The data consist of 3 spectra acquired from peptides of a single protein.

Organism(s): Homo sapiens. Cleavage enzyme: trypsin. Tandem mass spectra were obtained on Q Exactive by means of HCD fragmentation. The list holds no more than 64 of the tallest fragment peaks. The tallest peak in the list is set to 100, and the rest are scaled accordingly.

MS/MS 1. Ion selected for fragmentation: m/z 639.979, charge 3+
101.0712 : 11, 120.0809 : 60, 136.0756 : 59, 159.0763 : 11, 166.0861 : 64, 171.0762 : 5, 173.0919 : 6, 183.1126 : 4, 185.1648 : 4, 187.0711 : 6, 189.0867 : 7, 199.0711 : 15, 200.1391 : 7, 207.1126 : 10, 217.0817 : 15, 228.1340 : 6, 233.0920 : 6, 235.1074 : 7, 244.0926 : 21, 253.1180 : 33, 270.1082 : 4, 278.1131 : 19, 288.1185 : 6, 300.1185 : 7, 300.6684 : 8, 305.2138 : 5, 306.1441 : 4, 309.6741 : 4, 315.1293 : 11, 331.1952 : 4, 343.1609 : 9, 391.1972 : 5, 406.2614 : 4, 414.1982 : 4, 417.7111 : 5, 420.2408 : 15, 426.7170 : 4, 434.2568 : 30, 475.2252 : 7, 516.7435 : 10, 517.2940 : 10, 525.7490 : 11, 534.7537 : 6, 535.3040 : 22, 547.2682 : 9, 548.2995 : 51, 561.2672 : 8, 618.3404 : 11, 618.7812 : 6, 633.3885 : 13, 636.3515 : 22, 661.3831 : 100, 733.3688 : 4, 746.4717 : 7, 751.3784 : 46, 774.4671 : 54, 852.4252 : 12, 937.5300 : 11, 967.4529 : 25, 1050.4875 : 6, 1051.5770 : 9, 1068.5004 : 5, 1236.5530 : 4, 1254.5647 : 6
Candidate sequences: {"(tmtpro)-ETTDTDTADQVIASF": "confident, 99%"}
Assigned peaks:
166.0861: y1 +F
253.1180: y2 +S
434.2568: b1 +(tmtpro)-E
535.3040: b2 +T
636.3515: b3 +T
751.3784: b4 +D
852.4252: b5 +T
967.4529: b6 +D
1068.5004: b7 +T
1254.5647: b9 +AD
235.1074: y2-H2O
306.1441: y3-H2O
517.2940: b2-H2O
618.3404: b3-H2O
733.3688: b4-H2O
1050.4875: b7-H2O
1236.5530: b9-H2O
406.2614: a1
270.1082: internal DTA-H2O
288.1185: internal DTA
315.1293: internal ADQ
343.1609: internal DQV
414.1982: internal ADQV
101.0712: immonium Q
120.0809: immonium F
305.2138: intact tag

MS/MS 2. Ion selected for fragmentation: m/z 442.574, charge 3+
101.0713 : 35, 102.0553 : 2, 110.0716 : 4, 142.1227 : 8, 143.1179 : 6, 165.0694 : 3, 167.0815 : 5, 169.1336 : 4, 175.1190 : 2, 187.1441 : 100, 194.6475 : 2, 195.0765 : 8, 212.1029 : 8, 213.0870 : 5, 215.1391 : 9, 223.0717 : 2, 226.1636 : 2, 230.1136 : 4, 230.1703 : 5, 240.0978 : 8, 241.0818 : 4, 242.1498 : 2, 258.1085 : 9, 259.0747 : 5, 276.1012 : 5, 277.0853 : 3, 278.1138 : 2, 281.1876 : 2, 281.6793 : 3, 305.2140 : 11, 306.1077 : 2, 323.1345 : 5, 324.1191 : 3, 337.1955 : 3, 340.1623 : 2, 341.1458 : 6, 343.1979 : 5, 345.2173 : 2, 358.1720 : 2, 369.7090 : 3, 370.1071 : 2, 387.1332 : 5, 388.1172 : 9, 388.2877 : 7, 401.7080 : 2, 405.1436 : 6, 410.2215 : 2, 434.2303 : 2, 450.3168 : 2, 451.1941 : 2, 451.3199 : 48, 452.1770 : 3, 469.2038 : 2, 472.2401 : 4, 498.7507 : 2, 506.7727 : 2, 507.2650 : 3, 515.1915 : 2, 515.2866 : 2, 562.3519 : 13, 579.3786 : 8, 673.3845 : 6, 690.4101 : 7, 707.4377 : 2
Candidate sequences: {"TIQEM(ox)QQK(tmtpro)": "confident, 99%"}
Assigned peaks:
451.3199: y1 +K(tmtpro)
226.1636: y1(2+)
579.3786: y2 +Q
707.4377: y3 +Q
215.1391: b2 +TI
343.1979: b3 +Q
472.2401: b4 +E
562.3519: y2-NH3
281.6793: y2-NH3(2+)
690.4101: y3-NH3
187.1441: a2
230.1136: internal QE-CO
240.0978: internal QE-H2O
242.1498: internal IQ
258.1085: internal QE
259.0747: internal EM(ox)-H2O
276.1012: internal M(ox)Q
277.0853: internal EM(ox)
387.1332: internal QEM(ox)-H2O
405.1436: internal QEM(ox)
101.0713: immonium Q
102.0553: immonium E
305.2140: intact tag

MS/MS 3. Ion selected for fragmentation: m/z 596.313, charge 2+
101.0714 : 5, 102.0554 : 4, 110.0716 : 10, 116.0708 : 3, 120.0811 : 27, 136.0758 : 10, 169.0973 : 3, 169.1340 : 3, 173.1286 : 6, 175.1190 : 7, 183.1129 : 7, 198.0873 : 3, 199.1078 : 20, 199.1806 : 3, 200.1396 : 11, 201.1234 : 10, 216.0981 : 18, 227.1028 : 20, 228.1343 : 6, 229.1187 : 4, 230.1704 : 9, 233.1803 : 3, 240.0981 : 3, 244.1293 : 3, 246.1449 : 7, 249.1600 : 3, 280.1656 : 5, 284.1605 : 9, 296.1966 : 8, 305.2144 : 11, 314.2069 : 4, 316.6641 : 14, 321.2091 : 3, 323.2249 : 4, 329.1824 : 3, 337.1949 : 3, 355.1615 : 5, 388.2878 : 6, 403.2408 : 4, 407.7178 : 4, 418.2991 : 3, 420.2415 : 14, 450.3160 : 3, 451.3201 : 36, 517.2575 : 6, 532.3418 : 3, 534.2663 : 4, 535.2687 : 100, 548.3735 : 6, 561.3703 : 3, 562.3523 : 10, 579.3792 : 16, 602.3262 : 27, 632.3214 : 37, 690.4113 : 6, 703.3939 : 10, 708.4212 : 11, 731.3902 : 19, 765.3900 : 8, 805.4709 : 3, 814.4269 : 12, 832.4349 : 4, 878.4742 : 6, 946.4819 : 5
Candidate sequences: {"(tmtpro)-DDPVTNLN": "confident, 99%"}
Assigned peaks:
246.1449: y2 +LN
420.2415: b1 +(tmtpro)-D
535.2687: b2 +D
632.3214: b3 +P
731.3902: b4 +V
832.4349: b5 +T
946.4819: b6 +N
228.1343: y2-H2O
229.1187: y2-NH3
517.2575: b2-H2O
814.4269: b5-H2O
703.3939: a4
329.1824: internal TNL
305.2144: intact tag

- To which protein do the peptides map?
  Alpha-actinin-4 (ACTN4, O43707).

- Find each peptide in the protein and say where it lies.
  DDPVTNLN (218-225), TIQEMQQK (324-331), ETTDTDTADQVIASF (838-852).

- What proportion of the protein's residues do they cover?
  The peptides include 31 of the 911 residues of the protein (3%).